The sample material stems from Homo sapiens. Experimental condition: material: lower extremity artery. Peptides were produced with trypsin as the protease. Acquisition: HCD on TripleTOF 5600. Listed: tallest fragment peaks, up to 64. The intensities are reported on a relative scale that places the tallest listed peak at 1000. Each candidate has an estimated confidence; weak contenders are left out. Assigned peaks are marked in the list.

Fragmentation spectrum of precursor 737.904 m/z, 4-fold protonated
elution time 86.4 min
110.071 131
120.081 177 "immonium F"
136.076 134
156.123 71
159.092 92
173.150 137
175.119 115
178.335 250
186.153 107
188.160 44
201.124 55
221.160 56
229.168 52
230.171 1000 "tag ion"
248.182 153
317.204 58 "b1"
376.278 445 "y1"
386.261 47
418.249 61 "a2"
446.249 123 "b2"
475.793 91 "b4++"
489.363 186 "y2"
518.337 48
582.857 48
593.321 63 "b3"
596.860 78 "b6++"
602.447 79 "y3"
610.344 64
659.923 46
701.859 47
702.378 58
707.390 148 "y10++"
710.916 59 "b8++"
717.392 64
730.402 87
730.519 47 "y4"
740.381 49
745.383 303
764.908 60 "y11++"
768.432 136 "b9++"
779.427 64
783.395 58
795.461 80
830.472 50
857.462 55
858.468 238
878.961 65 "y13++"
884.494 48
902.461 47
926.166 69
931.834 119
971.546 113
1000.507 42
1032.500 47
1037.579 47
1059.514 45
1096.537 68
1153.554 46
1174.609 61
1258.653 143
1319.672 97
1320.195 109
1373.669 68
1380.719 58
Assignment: [+229.1629]-SEFK[+229.1629]LELDDVTSNMEQIIK[+229.1629] + a sodium ion in place of a proton (+21.982 Da) (site open)
Conf.: fairly confident
Competing matches: none